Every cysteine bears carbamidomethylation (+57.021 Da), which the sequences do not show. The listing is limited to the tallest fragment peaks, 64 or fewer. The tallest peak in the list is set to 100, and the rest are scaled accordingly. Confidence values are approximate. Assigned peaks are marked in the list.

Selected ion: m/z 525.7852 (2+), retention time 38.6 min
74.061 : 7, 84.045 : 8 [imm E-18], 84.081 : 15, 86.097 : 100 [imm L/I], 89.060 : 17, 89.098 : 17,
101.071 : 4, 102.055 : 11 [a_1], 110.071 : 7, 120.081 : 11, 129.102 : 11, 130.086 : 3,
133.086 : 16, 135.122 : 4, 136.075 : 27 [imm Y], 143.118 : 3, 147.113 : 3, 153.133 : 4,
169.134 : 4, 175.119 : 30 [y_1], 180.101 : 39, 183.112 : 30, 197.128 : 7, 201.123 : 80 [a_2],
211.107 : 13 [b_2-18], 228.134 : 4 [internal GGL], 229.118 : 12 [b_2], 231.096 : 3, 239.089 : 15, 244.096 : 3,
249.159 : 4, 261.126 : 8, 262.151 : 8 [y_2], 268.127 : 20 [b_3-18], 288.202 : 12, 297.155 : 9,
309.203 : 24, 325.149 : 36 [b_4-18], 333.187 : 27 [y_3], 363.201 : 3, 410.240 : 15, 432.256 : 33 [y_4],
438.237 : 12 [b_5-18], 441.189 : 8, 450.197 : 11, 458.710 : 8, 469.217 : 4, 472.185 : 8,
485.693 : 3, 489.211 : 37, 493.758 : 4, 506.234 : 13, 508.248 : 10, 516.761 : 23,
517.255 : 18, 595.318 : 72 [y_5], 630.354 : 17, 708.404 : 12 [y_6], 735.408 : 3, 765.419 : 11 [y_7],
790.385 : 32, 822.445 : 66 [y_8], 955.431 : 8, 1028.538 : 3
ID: EVGGLYVASR
P(correct): 99%
Formula: C46H75N13O15 | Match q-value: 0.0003 | Species: Mus musculus | Precursor neutral mass: 1049.556 Da | Residues whose order the peaks leave open: E1-V2

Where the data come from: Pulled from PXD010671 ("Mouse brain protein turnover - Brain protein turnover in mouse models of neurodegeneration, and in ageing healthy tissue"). Source species: Mus musculus. Conditions of this sample: medium: heavy lysine (13C6-lysine) diet. The digesting enzyme was trypsin. Mass spectrometer Q Exactive, fragmentation HCD.